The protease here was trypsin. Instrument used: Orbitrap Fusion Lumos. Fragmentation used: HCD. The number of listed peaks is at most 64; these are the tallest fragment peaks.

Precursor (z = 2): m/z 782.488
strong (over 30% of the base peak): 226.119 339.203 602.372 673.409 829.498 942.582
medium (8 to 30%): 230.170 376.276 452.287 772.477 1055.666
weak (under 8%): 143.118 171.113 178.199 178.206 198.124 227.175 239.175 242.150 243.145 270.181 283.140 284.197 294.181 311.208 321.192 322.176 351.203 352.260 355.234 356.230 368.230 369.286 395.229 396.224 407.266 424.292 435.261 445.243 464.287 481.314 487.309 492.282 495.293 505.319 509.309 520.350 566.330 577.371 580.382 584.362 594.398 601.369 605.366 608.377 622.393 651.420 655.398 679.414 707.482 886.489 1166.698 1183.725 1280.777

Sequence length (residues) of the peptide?
Residues: 13.

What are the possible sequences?
* GLLPQLLGVAPEK(tmt): confident, 98%

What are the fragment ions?
a2 143.12, b2 171.11, internal-PQ-CO 198.12, internal-PQ 226.12, internal-LL 227.18, intact tag 230.17, internal-QL 242.15, internal-LGV 270.18, b3 284.20, internal-LPQ 339.20, internal-QLL 355.23, y1 376.28, internal-LLPQ 452.29, a5 481.31, y2-H2O 487.31, b5-NH3 492.28, y2 505.32, b5 509.31, y3-H2O 584.36, a6 594.40, y3 602.37, b6-NH3 605.37, internal-PQLLGV 608.38, b6 622.39, y4-H2O 655.40, y4 673.41, y5 772.48, y6 829.50, y7 942.58, y8 1055.67, y9-NH3 1166.70, y9 1183.73, y10 1280.78

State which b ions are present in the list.
b2, b3, b5 and b6.